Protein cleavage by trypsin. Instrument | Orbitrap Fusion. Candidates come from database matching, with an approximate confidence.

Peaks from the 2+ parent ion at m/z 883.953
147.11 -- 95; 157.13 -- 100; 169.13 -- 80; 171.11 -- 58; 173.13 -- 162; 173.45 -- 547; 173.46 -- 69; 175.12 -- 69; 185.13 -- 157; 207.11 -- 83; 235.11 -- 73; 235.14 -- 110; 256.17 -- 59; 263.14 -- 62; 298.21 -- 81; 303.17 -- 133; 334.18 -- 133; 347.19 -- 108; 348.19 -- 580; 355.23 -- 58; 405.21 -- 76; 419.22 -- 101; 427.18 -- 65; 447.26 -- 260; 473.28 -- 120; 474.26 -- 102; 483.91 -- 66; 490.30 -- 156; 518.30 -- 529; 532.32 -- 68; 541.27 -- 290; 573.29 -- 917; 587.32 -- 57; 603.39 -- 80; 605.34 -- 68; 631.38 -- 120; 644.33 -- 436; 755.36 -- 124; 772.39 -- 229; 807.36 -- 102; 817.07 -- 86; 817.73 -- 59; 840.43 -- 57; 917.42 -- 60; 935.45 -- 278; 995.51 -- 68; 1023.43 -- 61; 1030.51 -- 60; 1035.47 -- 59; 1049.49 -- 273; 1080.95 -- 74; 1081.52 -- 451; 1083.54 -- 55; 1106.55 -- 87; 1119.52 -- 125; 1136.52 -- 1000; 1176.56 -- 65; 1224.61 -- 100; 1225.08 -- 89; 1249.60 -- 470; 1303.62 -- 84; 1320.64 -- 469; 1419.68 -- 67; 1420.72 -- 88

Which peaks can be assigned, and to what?
- y1, 147.11
- a2, 157.13
- internal-VA, 171.11
- b2, 185.13
- internal-YV-CO, 235.14
- internal-YV, 263.14
- internal-YVA, 334.18
- y3, 347.19
- b3, 348.19
- b4, 447.26
- a5, 490.30
- b5, 518.30
- y5, 573.29
- a6, 603.39
- b6, 631.38
- y6, 644.33
- y7-NH3, 755.36
- y7, 772.39
- y8, 935.45
- b9, 995.51
- y9, 1049.49
- b10-NH3, 1106.55
- y10, 1136.52
- y11, 1249.60
- y12-NH3, 1303.62
- y12, 1320.64
- b13, 1420.72

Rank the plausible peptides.
#1 ALYVAISNYQAPEAEK [very high, 99%]

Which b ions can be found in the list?
b2, b3, b4, b5, b6, b9 and b13.